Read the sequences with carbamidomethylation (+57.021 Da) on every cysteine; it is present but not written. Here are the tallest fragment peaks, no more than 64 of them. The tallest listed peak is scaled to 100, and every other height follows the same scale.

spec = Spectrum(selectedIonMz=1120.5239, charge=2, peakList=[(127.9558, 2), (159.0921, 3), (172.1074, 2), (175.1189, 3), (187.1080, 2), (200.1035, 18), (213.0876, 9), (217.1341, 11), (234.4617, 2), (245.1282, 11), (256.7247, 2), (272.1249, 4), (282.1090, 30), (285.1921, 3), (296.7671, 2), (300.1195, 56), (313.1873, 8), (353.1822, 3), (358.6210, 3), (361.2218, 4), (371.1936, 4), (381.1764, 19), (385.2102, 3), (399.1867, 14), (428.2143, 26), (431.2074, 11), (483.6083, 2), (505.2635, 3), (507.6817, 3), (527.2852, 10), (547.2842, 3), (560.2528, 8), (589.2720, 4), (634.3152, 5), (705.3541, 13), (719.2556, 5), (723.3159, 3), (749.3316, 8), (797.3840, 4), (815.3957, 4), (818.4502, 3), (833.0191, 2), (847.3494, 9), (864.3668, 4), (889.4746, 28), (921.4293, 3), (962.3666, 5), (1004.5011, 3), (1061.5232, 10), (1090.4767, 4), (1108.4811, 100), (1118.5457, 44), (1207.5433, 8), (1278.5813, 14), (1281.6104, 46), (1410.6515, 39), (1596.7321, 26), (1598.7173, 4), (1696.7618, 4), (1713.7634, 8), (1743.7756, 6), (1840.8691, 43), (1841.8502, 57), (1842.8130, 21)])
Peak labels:
ion	m/z
y4	505.2635
y6	749.3316
y7	864.3668
y9	1108.4811
y10	1207.5433
y11	1278.5813
y15	1713.7634
b2	200.1035
b3	313.1873
b4	428.2143
b5	527.2852
b8	815.3957
y9-H2O	1090.4767
b8-H2O	797.3840
a2	172.1074
a3	285.1921
internal PFDEDD	719.2556
Ranking:
1) (carb)-GVLDVSNSFAVPFDEDDKDK (confidence 85%)
2) other (confidence 15%)
Modified residues: carbamylation on the N-terminus
Molecular formula: C97H146N24O37
Precursor mass error: +2.3 ppm
Bond coverage: 11 of 19
Residues the ladder does not order: G1-V2, S6-S8, P12-F13, E15-D16, D17-K20

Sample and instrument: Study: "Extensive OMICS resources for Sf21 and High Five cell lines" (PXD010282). Species listed for the study: Spodoptera frugiperda and Trichoplusia ni. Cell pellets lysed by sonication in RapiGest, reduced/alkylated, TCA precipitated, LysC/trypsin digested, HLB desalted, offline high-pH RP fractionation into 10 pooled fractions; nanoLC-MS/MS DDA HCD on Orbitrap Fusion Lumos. Sample conditions: strain: High Five; material: cells; extract: tryptic peptides, high pH reversed-phase prefractionated; method: MaxQuant Andromeda peak list, HCD FTMS. The peptides come from proteins digested with trypsin. Note that fragments of known charge are reported as if singly charged.